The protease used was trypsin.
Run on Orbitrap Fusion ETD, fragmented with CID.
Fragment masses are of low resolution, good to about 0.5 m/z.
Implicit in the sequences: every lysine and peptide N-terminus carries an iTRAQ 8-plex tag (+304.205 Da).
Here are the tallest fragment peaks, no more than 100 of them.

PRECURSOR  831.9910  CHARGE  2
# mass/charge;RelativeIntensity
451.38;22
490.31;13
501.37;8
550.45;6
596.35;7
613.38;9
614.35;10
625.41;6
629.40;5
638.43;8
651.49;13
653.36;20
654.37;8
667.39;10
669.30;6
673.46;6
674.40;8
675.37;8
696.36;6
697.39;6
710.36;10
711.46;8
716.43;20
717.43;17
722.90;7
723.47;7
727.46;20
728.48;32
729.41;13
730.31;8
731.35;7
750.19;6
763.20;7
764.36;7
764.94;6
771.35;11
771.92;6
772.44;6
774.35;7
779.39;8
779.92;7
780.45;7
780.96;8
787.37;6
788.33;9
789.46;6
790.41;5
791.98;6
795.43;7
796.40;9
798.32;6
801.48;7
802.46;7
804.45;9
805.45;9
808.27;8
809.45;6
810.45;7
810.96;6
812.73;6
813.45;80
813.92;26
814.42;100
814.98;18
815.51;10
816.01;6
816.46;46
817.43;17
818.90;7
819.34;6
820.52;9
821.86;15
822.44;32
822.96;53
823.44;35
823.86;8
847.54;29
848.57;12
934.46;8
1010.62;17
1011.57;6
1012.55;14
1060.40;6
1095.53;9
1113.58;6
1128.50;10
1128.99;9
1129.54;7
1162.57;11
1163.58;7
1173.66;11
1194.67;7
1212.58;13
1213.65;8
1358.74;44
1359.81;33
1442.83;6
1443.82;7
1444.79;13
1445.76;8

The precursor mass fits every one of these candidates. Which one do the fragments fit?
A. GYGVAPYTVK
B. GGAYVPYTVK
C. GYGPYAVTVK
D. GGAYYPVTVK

Result: D, GGAYYPVTVK.

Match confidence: confident, 99%
Peak annotations:
451.38	y1
490.31	b3
550.45	y2
625.41	a4
651.49	y3
653.36	b4
654.37	b4 isotope
798.32	b5-18
816.46	b5
817.43	b5 isotope
822.96	precursor-18(2+)
847.54	y5
848.57	y5 isotope
1010.62	y6
1011.57	y6 isotope
1012.55	b7
1095.53	b8-18
1113.58	b8
1173.66	y7
1194.67	b9-18
1212.58	b9
1213.65	b9 isotope